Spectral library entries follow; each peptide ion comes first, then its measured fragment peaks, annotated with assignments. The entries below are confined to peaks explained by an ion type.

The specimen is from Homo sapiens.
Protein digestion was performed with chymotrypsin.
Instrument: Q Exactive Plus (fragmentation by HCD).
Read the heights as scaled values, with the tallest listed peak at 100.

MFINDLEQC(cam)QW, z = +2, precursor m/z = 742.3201
101.071 33 immonium Q
104.053 16 immonium M
120.081 26 immonium F
133.043 50 immonium C(cam)
159.091 49 immonium W
205.097 77 y1
230.077 12 int. ND
240.097 18 int. EQ-H2O
251.121 92 a2
258.108 12 int. EQ
279.116 100 b2
289.096 84 int. QC(cam)
315.143 63 y2-H2O
316.127 58 y2-NH3
333.155 23 y2
343.160 55 int. IND
392.199 25 b3
417.154 17 int. QC(cam)Q
472.203 21 int. NDLE
476.158 40 y3-NH3
490.230 20 int. FIND
493.186 24 y3
603.237 23 y4-H2O
621.268 43 b5
734.355 15 b6
863.394 15 b7
Confidence in the match: 99%

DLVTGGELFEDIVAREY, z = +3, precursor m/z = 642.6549
102.055 11 immonium E
120.081 54 immonium F
136.075 9 immonium Y
182.081 11 y1
201.123 100 a2
229.118 75 b2
244.092 9 int. GGE
277.117 7 int. FE
293.111 11 y2-H2O
300.155 6 int. GEL
328.185 16 b3
345.139 16 int. TGGE
357.173 6 int. GGEL
392.143 8 int. FED
429.228 7 b4
467.223 15 y3
538.261 61 y4
637.328 90 y5
654.310 6 b7-H2O
672.319 13 b7
750.412 30 y6
785.405 11 b8
865.438 41 y7
976.464 7 y8-H2O
994.482 30 y8
1141.551 28 y9
1254.637 6 y10
Confidence in the match: 99%

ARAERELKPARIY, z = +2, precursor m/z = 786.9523
211.120 2 b2-NH3
228.145 2 b2
428.225 7 b4
584.327 6 b5
619.365 4 y5
631.365 2 b11-NH3(2+)
639.874 9 b11(2+)
696.423 5 b12(2+)
713.369 1 b6
777.948 24 precursor-H2O(2+)
778.440 100 precursor-NH3(2+)
860.539 3 y7
971.567 3 y8-H2O
989.568 2 y8
1145.680 4 y9
1345.749 3 y11
Confidence in the match: 99%

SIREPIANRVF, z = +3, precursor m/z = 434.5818
120.081 25 immonium F
166.086 12 y1
173.128 34 a2
201.123 17 b2
292.163 20 b5(2+)
383.205 11 int. REP
486.266 32 b4
535.298 26 y4
551.310 16 y9(2+)
583.320 36 b5
606.335 100 y5
Confidence in the match: 99%

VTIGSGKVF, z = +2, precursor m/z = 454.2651
120.081 73 immonium F
166.086 33 y1
173.128 100 a2
183.112 30 b2-H2O
201.123 70 b2
330.176 30 int. GSGK
537.302 15 y5
594.323 79 y6
643.374 14 b7
707.406 49 y7
Confidence in the match: 99%

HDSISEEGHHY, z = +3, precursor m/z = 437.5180
102.055 72 immonium E
110.072 100 immonium H
136.076 27 immonium Y
182.081 13 y1
189.087 10 int. SE-CO
199.072 11 int. SE-H2O
217.082 11 int. SE
253.093 56 b2
257.114 12 y4(2+)
312.629 27 y5-H2O(2+)
319.140 63 y2
322.114 18 b3-H2O
340.125 42 b3
377.152 15 y6-H2O(2+)
425.216 13 a4
435.201 25 b4-H2O
453.210 42 b4
456.198 10 y3
461.189 12 int. EGHH
513.221 28 y4
522.231 43 b5-H2O
540.244 19 b5
624.252 21 y5-H2O
642.264 26 y5
651.273 11 b6-H2O
669.284 15 b6
753.294 12 y6-H2O
771.307 11 y6
858.335 14 y7
Confidence in the match: 99%